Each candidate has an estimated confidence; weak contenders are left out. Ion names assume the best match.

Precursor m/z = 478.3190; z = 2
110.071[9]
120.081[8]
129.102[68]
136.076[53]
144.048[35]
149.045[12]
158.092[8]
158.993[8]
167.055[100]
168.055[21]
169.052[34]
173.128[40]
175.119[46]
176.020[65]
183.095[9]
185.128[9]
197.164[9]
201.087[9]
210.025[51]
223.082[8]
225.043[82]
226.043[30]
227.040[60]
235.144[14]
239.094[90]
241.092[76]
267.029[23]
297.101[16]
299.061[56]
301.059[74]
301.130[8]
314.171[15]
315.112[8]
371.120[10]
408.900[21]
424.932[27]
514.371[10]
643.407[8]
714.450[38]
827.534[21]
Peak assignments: y1 +R = 175.119, y4 +LLL = 514.371, y5 +E = 643.407, y6 +A = 714.450, y7 +L = 827.534, y1-NH3 = 158.092
Candidates:
- KLAELLLR	90%
Modified residues: none
Intensity explained: 10%
Backbone bonds with an ion: 5 of 7
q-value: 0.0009
Protein: Kinase D-interacting substrate of 220 kDa (KIDINS220, Q9ULH0)
Residues: 382-389
Organism: Homo sapiens
Residues the ladder does not order: none

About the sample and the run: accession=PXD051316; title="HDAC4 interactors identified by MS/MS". The sample was taken from Homo sapiens. Sample details: strain: SK-LMS-1; material: cell lysate; genotype: HDAC4-GFP expression; treatment: HDAC4-GFP pull-down (GFP-Trap beads); extract: immunoprecipitate, in-gel trypsin digest; method: nano LC-MS/MS, Top20 data-dependent acquisition. Protease used: trypsin. Fragmentation was carried out by HCD.